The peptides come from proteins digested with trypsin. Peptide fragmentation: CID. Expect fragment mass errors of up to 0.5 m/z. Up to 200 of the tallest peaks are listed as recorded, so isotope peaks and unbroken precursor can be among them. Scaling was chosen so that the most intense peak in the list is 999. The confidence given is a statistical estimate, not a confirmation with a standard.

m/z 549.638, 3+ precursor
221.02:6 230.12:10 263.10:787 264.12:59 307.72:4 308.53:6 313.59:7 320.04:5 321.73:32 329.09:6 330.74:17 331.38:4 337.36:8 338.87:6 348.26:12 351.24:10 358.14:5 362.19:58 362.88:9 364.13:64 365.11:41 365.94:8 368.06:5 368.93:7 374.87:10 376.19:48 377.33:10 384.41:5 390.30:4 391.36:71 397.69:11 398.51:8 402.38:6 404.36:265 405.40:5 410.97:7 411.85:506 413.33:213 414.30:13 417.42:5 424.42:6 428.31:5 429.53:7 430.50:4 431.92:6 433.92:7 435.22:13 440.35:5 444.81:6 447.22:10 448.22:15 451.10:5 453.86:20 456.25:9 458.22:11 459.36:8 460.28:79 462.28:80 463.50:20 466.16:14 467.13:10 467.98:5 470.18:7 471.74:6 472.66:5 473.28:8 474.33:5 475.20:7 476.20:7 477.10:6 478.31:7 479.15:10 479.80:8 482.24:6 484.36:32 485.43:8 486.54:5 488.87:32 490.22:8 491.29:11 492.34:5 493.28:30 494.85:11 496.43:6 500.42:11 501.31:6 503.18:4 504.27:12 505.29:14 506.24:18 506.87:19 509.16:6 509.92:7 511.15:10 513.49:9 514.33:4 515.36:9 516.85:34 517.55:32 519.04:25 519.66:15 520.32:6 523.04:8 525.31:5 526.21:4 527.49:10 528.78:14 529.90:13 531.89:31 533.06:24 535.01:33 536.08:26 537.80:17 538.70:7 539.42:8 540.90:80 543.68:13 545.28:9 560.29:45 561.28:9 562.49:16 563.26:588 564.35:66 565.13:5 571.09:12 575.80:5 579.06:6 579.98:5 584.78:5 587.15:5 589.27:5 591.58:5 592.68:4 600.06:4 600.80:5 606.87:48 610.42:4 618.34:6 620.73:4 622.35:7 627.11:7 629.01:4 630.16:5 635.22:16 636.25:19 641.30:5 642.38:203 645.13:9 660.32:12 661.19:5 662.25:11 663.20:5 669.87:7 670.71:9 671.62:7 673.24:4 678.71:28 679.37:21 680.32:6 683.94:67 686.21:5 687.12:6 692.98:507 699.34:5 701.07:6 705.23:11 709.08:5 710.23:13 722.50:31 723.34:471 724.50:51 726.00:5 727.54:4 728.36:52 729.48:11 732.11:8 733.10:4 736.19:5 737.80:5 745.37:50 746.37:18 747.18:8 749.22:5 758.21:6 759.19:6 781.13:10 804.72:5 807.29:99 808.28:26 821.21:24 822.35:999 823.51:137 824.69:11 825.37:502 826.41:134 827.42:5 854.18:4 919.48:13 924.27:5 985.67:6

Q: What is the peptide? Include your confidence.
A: [TMT6plex]-VSSGYVPPPVATPF (firm, 99%)

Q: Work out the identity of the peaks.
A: 822.35 = b6, 263.10 = y2, 692.98 = b12++, 411.85 = b6++, 825.37 = y8, 723.34 = b5, 404.36 = y8-H2O++, 413.33 = y8++, 642.38 = b11++, 823.51 = b6 isotope, 826.41 = y8 isotope, 460.28 = b7++, 683.94 = b12-H2O++, 364.13 = y3, 728.36 = y7, 724.50 = b5 isotope, 606.87 = b10++, 560.29 = b4, 729.48 = y7 isotope, 561.28 = b4 isotope